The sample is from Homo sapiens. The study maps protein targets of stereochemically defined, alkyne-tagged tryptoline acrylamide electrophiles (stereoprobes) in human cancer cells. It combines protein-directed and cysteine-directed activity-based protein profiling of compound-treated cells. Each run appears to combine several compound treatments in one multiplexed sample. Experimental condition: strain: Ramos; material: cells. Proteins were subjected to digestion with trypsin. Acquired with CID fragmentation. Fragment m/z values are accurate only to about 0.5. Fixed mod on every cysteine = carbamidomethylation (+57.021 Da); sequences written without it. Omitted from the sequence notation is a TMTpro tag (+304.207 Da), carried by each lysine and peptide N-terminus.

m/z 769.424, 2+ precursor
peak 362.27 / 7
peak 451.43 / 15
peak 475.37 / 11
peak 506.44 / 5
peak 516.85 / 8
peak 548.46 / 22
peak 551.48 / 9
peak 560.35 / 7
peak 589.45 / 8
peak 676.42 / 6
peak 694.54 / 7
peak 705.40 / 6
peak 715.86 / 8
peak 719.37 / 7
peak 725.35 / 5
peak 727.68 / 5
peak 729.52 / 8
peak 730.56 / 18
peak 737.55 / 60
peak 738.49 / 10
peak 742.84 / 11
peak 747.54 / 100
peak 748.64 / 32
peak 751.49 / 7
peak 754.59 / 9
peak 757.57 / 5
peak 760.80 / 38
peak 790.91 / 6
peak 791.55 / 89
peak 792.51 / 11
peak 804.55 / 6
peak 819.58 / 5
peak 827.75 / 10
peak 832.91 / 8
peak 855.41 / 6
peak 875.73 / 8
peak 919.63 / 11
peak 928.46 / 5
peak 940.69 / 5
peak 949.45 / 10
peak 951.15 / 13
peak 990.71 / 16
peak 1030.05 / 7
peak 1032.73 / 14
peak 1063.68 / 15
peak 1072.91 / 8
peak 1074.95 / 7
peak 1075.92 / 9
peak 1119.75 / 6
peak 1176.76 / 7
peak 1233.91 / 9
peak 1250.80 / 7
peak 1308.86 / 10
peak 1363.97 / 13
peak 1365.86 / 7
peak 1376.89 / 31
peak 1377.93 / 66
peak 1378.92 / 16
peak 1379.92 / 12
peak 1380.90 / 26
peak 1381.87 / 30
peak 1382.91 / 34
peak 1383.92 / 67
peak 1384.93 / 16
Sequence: GLNSDQLSMLR
Confidence: confident, 99%
Alternative assignments: none
Monoisotopic mass: 1536.8255 Da | Cleavages seen: 10 of 10 | Protein match: Signal transducer and activator of transcription 2 (STAT2, P52630) | Protein's organism: Homo sapiens | Residues whose order the peaks leave open: none
Annotated peaks: 506.44 [y4] | 747.54 [y6] | 1063.68 [y9] | 1176.76 [y10] | 362.27 [b1] | 589.45 [b3] | 676.42 [b4] | 791.55 [b5] | 919.63 [b6] | 1032.73 [b7] | 1119.75 [b8] | 1250.80 [b9] | 1363.97 [b10] | 729.52 [y6-H2O] | 730.56 [y6-NH3] | 475.37 [b2 or y8^2] | 760.80 [precursor-H2O^2] | 748.64 [y6 iso1] | 792.51 [b5 iso1]